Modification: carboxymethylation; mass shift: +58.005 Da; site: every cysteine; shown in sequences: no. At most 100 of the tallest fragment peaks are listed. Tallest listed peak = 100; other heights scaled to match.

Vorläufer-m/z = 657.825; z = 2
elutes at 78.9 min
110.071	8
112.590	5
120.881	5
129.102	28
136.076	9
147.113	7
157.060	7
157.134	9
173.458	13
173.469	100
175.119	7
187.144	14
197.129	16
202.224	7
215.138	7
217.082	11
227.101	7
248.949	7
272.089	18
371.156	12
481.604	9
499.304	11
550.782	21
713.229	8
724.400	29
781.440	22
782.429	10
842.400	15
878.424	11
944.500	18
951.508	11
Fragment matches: 136.076 (imm. Y), 157.060 (b1), 175.119 (y1), 272.089 (b2), 371.156 (b3), 499.304 (y4), 724.400 (y6), 781.440 (y7), 944.500 (y8)
Leading candidate: [Formyl]-QDVYGPQPQVR, 90%
PTMs: formylation on the N-terminus; Formula: C57H87N17O19; Explained intensity: 29%; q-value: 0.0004; Protein: Catenin delta-1 (CTNND1, O60716); Precursor neutral mass: 1313.635 Da

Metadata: Origin (species): Homo sapiens. Experimental condition: material: immortalized podocytes, streptavidin pulldown; treatment: BioID bait Rac1; genotype: nucleotide-free mutant. Proteins were proteolysed with trypsin. Data acquired on Orbitrap Fusion.